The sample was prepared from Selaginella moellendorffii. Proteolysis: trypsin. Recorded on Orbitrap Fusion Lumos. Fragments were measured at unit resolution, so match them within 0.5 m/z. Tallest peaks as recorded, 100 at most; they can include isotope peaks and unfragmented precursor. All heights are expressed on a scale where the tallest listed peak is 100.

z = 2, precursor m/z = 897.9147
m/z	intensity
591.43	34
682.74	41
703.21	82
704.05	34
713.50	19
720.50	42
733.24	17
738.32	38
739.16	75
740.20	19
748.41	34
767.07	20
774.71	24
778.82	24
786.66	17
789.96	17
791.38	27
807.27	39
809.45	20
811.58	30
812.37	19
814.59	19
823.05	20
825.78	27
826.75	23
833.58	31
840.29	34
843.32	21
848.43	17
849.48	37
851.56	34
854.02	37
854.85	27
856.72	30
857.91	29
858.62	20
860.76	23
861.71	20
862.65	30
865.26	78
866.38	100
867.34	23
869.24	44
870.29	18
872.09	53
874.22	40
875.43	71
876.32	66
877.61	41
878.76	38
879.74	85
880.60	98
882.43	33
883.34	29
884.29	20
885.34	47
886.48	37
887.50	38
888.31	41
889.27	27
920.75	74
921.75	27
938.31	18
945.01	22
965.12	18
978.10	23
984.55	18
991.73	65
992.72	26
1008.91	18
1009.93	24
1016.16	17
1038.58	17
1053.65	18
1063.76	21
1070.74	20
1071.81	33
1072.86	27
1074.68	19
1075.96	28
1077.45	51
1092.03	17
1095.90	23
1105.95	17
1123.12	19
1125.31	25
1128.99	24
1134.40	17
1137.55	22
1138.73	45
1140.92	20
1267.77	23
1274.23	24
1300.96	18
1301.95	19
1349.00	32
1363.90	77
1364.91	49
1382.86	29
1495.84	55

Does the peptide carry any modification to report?
Yes, oxidation on M6.

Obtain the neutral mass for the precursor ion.
From (m/z − 1.00728) × 2 we get 1793.815 Da.

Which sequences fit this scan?
#1 WLLDEM[Oxidation]ASLESEAER, 0.99

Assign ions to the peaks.
591.43 y5+, 720.50 y6+, 833.58 y7+, 920.75 y8+, 991.73 y9+, 1138.73 y10+, 1267.77 y11+, 1382.86 y12+, 1495.84 y13+, 875.43 b7+, 786.66 b6-H2O+, 921.75 y8+ iso1, 992.72 y9+ iso1

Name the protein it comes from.
Uncharacterized protein (SELMODRAFT_233951, D8SG17), residues 405 to 419; number of other genes with the same peptide: 1.

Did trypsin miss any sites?
No.

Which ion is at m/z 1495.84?
The ion at m/z 1495.84 is y13+, corresponding to the last 13 residues (LDEMASLESEAER), charge 1+.